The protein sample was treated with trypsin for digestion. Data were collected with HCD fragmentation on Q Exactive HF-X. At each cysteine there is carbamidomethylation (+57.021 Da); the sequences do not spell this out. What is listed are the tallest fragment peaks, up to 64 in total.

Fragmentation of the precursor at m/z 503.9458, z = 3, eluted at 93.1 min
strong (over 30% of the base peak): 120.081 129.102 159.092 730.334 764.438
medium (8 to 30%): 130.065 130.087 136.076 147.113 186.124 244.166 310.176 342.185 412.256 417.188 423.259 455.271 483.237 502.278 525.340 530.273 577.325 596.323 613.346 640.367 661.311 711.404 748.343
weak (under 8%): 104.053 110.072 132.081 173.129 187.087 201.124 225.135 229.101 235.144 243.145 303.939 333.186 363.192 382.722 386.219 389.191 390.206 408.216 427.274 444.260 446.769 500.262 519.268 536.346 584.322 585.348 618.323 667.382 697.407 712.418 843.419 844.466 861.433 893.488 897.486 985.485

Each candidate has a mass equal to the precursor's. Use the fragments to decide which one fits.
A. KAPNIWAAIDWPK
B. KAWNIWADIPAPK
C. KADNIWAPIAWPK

B, KAWNIWADIPAPK.

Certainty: 99%
Peak labels: y1-H2O 129.10; y1-NH3 130.09; y1 147.11; immonium W 159.09; y2 244.17; b3 386.22; y4 412.26; b4-NH3 483.24; b4 500.26; y5 525.34; a5 585.35; b5-NH3 596.32; b5 613.35; y6 640.37; y7 711.40; y8 897.49; b8 985.49